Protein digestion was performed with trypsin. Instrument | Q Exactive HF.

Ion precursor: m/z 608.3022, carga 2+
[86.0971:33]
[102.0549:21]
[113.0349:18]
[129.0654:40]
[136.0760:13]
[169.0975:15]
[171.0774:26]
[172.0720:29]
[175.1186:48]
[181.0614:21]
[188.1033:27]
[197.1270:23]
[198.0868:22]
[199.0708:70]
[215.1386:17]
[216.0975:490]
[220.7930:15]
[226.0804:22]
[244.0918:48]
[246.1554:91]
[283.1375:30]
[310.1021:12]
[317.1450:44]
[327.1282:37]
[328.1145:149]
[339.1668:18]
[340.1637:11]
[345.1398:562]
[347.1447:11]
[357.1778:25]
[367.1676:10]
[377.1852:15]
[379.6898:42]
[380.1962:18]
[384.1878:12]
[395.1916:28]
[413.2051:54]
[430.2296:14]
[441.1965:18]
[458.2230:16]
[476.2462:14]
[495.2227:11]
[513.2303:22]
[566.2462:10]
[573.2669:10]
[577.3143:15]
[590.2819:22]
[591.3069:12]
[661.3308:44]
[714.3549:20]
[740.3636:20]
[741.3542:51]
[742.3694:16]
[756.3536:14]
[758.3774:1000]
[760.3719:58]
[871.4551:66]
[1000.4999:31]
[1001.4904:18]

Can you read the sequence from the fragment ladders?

Taking the precursor at m/z 608.3022 with its charge of 2+, we get a neutral mass of 1214.590 Da.

Stepping through the y ions from the C-terminus, beginning from water plus a proton (19.018):
y1 175.1186: +156.1008 = R
y2 246.1554: +71.0368 = A
y4 476.2462: +230.0908 = a mass that would fit E + T, or M + V
y5 590.2819: +114.0357 = N
y6 661.3308: +71.0489 = A
y7 758.3774: +97.0466 = P
y8 871.4551: +113.0777 = L/I
y9 1000.4999: +129.0448 = E
Gap from the last y ion to MH+: 215.10 = a mass that would fit N + T, or Q + S

b ions read from the N-terminal end; the starting point is a proton (1.007):
b2 216.0975: +215.0902 = a mass that would fit N + T, or Q + S
b3 345.1398: +129.0423 = E
b4 458.2230: +113.0832 = L/I
b(n) 740.3636: +282.1406 = an unassigned stretch

Result: {215.0902}ELPAN{230.0908}AR, incomplete where a mass is shown. I and L are not distinguished.

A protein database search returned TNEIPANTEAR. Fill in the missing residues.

215.0902 Da is TN, whose residues add up to 215.091.
230.0908 Da is TE, whose residues add up to 230.090.
Peptide mass: 1214.589 Da (calculated).

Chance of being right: 99%
Interpreted peaks: 175.1186 y1, 246.1554 y2, 476.2462 y4, 590.2819 y5, 661.3308 y6, 758.3774 y7, 379.6898 y7²⁺, 871.4551 y8, 1000.4999 y9, 216.0975 b2, 345.1398 b3, 458.2230 b4, 740.3636 b7, 573.2669 y5-NH3, 741.3542 y7-NH3, 198.0868 b2-H2O, 199.0708 b2-NH3, 327.1282 b3-H2O, 328.1145 b3-NH3, 441.1965 b4-NH3, 188.1033 a2, 317.1450 a3, 430.2296 a4, 169.0975 PA internal, 226.0804 NE-H2O internal, 244.0918 NE internal, 283.1375 PAN internal, 339.1668 NEI-H2O internal, 357.1778 NEI internal, 384.1878 PANT internal, 513.2303 PANTE internal, 86.0971 Imm-L/I, 102.0549 Imm-E